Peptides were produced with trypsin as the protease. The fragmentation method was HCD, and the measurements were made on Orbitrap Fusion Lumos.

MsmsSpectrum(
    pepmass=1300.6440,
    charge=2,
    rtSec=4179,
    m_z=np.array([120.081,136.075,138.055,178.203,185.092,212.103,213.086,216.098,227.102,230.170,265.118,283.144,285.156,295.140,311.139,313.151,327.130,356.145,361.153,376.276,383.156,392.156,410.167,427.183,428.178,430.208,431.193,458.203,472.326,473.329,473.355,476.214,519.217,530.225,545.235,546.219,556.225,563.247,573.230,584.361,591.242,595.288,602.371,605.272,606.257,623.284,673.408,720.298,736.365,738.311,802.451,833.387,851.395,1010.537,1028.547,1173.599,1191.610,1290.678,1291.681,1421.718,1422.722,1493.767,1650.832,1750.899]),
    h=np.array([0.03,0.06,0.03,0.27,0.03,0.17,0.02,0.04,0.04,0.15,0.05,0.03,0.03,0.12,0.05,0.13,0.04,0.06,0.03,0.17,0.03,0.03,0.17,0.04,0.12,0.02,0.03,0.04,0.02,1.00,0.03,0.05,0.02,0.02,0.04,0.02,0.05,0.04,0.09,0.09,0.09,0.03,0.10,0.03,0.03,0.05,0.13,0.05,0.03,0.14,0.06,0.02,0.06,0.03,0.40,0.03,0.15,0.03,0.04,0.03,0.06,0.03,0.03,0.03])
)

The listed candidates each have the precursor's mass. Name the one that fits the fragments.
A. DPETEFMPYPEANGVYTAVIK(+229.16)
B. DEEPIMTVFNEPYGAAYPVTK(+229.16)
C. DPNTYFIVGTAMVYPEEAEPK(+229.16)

Answer C: DPNTYFIVGTAMVYPEEAEPK(+229.16). Matched b and y ions stand at 2 for A, 1 for B and 16 for C.

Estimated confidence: 99%
Explained peaks:
120.08,immonium F
136.08,immonium Y
185.09,a2
212.10,int. PN
213.09,b2
216.10,int. NT
227.10,int. PE
230.17,intact tag
265.12,int. TY
283.14,int. YF-CO
295.14,int. PNT-H2O
311.14,int. YF
313.15,int. PNT
327.13,b3
356.15,int. PEE
361.15,int. GTAM
376.28,y1
410.17,b4-H2O
427.18,int. PEEA
428.18,b4
473.33,y2
476.21,int. PNTY
556.23,int. PEEAE
563.25,a5
573.23,b5-H2O
584.36,y3-H2O
591.24,b5
602.37,y3
623.28,int. PNTYF
673.41,y4
720.30,b6-H2O
736.37,int. PNTYFI
738.31,b6
802.45,y5
833.39,b7-H2O
851.40,b7
1010.54,y7-H2O
1028.55,y7
1173.60,y8-H2O
1191.61,y8
1290.68,y9
1291.68,y9 iso1
1421.72,y10
1650.83,y13